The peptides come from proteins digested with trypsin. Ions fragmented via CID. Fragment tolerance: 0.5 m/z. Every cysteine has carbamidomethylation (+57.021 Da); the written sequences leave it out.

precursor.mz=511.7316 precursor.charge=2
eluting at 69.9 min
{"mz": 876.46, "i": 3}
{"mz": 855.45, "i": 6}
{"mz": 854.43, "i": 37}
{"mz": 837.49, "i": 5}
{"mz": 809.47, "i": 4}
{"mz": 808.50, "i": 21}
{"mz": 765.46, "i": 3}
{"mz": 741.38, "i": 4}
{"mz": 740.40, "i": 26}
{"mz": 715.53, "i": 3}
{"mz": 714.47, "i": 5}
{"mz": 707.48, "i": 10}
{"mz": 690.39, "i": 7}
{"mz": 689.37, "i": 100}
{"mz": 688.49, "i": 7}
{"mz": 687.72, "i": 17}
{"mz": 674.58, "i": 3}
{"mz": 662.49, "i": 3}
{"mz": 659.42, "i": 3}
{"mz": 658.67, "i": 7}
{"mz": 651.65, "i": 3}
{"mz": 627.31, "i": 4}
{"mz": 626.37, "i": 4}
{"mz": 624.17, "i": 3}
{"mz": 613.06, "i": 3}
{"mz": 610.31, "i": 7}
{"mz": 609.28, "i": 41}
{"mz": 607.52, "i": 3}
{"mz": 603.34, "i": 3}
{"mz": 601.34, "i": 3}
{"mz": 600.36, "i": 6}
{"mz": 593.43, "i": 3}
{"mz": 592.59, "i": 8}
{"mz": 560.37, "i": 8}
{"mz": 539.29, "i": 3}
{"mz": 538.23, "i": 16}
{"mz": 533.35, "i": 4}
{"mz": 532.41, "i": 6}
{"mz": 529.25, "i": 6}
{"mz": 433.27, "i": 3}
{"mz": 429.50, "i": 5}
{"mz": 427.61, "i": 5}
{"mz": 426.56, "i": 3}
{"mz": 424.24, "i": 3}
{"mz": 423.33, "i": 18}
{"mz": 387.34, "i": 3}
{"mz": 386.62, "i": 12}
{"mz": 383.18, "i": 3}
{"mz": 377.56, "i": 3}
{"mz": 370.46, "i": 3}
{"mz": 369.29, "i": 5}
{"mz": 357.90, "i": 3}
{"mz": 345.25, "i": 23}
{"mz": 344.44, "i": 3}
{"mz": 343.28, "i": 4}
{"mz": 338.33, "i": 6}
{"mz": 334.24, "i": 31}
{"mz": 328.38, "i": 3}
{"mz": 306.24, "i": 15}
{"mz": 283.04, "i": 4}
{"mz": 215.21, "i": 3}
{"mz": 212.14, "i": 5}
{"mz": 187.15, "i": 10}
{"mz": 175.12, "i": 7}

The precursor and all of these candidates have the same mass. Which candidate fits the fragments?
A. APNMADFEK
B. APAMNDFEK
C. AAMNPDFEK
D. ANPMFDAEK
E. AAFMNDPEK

A
b and y ions with a match: 10 for A, 6 for B, 4 for C, 6 for D and 1 for E.

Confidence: near certain, 98%
Fragment matches: 423.33 (y3) | 424.24 (y3 13C) | 538.23 (y4) | 539.29 (y4 13C) | 600.36 (b6) | 609.28 (y5) | 610.31 (y5 13C) | 740.40 (y6) | 741.38 (y6 13C) | 837.49 (y7-17) | 854.43 (y7) | 855.45 (y7 13C) | 876.46 (b8)